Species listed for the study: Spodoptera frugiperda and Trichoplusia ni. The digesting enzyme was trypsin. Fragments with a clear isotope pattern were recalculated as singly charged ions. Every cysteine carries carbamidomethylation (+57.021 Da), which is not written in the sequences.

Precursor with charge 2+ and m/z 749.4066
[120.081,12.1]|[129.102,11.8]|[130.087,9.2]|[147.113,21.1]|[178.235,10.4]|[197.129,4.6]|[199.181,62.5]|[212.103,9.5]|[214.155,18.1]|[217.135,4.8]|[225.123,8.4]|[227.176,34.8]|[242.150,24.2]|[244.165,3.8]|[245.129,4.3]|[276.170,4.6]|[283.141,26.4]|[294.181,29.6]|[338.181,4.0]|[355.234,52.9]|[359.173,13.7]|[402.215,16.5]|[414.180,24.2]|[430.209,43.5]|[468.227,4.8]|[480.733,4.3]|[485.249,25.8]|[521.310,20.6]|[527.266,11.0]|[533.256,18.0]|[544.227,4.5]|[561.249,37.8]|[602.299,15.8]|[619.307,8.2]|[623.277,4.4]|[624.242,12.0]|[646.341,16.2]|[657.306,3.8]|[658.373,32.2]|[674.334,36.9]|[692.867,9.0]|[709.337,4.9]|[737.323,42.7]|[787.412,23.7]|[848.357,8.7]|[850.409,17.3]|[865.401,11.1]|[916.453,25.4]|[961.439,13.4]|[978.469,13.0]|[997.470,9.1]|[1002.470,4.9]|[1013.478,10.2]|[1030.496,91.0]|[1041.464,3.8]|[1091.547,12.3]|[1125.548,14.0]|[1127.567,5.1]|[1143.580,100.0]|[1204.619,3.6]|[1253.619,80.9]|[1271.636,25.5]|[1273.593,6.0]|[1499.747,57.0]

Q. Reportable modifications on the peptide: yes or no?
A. No, none.

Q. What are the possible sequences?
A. LLQINEEHNIFK
Estimated probability: 99%
Next best: -

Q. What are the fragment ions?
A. 147.11 = y_1 | 294.18 = y_2 | 521.31 = y_4 | 658.37 = y_5 | 787.41 = y_6 | 916.45 = y_7 | 1030.50 = y_8 | 1143.58 = y_9 | 1271.64 = y_10 | 692.87 = y_11^2 | 227.18 = b_2 | 355.23 = b_3 | 1091.55 = b_9 | 129.10 = y_1-18 | 130.09 = y_1-17 | 276.17 = y_2-18 | 1013.48 = y_8-17 | 1253.62 = y_10-18 | 199.18 = a_2 | 214.16 = int. LQ-28 | 242.15 = int. LQ | 120.08 = immonium F

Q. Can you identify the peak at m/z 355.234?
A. The signal at m/z 355.234 is annotated b_3: the first 3 residues (LLQ), charge 1+.

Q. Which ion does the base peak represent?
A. That peak, m/z 1143.580, is y_9: the last 9 residues (INEEHNIFK), charge 1+.

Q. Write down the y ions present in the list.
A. y1, y2, y4, y5, y6, y7, y8, y9, y10 and y11.

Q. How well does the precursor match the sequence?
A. Theoretical m/z = 749.4066, thus error = -0.1 ppm.